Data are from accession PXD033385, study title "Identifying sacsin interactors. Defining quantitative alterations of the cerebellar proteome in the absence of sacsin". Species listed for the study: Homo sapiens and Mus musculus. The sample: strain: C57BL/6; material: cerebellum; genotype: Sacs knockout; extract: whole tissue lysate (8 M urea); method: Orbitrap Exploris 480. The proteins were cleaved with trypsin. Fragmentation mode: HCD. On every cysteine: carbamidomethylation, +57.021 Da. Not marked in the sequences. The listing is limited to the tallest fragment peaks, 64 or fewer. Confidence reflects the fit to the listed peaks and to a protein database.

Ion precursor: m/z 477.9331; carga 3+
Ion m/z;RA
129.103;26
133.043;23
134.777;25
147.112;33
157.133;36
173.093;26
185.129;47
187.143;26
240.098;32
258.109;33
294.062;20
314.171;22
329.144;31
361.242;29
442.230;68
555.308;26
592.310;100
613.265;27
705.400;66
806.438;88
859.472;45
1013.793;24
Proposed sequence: LAEQIATLCATLK 0.99
Mods: only the fixed ones
Formula: C62H110N16O20S
Calculated mass: 1430.7803 Da
Precursor error: -2.0 ppm
Bonds covered: 9 of 12
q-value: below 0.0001
Source protein: Syntaxin-binding protein 1 (STXBP1, P61764)
Position in protein: 172-184
Residues the ladder does not order: L1-A2, C9-A10, T11-L12
Fragment ions:
- y(1)-H2O, 129.10
- imm C(cam), 133.04
- y(1), 147.11
- a(2), 157.13
- AT internal, 173.09
- b(2), 185.13
- EQ-H2O internal, 240.10
- EQ internal, 258.11
- b(3), 314.17
- AEQ internal, 329.14
- y(3), 361.24
- b(4), 442.23
- b(5), 555.31
- y(5), 592.31
- y(6), 705.40
- y(7), 806.44
- y(8)-H2O, 859.47